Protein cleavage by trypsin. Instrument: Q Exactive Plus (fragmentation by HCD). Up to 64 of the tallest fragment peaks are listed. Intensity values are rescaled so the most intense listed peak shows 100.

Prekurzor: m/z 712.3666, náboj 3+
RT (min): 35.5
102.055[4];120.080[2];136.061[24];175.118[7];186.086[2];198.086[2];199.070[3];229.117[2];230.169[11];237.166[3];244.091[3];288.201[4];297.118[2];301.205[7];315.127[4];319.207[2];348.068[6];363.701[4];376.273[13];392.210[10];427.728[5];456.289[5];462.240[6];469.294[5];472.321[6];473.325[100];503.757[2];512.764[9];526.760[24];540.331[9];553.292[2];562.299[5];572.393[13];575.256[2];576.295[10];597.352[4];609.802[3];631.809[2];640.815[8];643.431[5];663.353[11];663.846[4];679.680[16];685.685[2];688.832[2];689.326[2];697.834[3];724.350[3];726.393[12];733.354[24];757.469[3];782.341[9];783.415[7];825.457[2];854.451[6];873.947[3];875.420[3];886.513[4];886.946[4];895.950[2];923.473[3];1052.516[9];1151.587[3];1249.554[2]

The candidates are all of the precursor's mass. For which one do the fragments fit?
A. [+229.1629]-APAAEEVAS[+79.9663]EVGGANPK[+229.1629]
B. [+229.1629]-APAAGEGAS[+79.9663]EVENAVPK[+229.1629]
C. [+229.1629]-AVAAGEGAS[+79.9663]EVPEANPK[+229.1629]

The answer is [+229.1629]-APAAGEGAS[+79.9663]EVENAVPK[+229.1629], option B.

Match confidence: 99%
Peak identities: y1+ 376.27, y2+ 473.33, y2++ 237.17, y3+ 572.39, y4+ 643.43, y5+ 757.47, y6+ 886.51, b1+ 301.21, b3+ 469.29, b4+ 540.33, b5+ 597.35, b6+ 726.39, b7+ 783.42, b8+ 854.45, b11+ 1249.55, b9-H3PO4+ 923.47, b10-H3PO4+ 1052.52, b11-H3PO4+ 1151.59, internal NA 186.09, internal EV 229.12, internal EN 244.09, internal ENA-H2O 297.12, internal ENA 315.13, imm E 102.06, whole tag 230.17